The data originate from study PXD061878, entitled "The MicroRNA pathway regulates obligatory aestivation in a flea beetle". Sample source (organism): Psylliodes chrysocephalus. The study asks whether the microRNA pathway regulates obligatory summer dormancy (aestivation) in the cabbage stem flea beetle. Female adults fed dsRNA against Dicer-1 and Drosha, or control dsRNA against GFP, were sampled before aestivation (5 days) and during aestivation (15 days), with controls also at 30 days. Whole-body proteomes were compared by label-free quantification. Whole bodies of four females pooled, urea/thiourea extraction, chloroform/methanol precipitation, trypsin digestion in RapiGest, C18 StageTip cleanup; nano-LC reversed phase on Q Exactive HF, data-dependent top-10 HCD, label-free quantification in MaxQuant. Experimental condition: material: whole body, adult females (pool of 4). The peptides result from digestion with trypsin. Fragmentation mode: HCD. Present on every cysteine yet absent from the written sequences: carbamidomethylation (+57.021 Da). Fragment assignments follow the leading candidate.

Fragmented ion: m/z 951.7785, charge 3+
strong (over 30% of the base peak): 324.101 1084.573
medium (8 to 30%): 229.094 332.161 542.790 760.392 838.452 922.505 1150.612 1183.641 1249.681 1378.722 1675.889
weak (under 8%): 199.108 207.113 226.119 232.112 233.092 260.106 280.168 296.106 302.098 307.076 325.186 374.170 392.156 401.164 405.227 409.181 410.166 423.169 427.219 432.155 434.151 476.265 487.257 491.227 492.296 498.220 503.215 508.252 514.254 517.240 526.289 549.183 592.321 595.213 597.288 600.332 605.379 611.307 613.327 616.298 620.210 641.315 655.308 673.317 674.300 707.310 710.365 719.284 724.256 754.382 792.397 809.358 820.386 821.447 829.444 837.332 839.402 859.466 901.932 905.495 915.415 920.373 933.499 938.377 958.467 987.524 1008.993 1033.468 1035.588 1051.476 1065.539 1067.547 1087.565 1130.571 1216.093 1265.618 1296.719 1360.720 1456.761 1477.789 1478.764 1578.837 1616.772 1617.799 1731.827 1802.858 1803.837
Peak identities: 405.23 -> y3 +MVR; 476.27 -> y4 +A; 613.33 -> y5 +H; 760.39 -> y6 +F; 859.47 -> y7 +V; 987.52 -> y8 +Q; 1084.57 -> y9 +P; 542.79 -> y9++; 1183.64 -> y10 +V; 592.32 -> y10++; 1296.72 -> y11 +L; 1456.76 -> y12 +C; 1616.77 -> y13 +C; 1731.83 -> y14 +D; 1802.86 -> y15 +A; 901.93 -> y15++; 958.47 -> y16++ +I; 1008.99 -> y17++ +T; 1065.54 -> y18++ +I; 1216.09 -> y21++ +GDE; 1265.62 -> y22++ +V; 324.10 -> b2 +YC; 423.17 -> b3 +V; 595.21 -> b5 +GD; 724.26 -> b6 +E; 837.33 -> b7 +I; 938.38 -> b8 +T; 1051.48 -> b9 +I; 1067.55 -> y9-NH3; 920.37 -> b8-H2O; 1033.47 -> b9-H2O; 296.11 -> a2; 226.12 -> int PQ; 232.11 -> int CV-CO; 260.11 -> int CV; 302.10 -> int GDE; 325.19 -> int VPQ; 401.16 -> int VGDE; 432.16 -> int CVGD; 434.15 -> int CCL; 549.18 -> int DCCL
Best candidate: YCVGDEITIADCCLVPQVFHAMVR (99%)
Modified residues: only the fixed ones
Elemental formula: C123H193N33O37S4
Calculated mass: 2852.3118 Da
Bonds covered: 19 of 23
From protein: Maleylacetoacetate isomerase (PSYICH_LOCUS4218, A0A9P0CQP6)
Residues: 151-174
Taxon: Psylliodes chrysocephalus
Neutral mass: 2852.314 Da
Order taken from the database: Y1-C2, G4-D5, M22-R24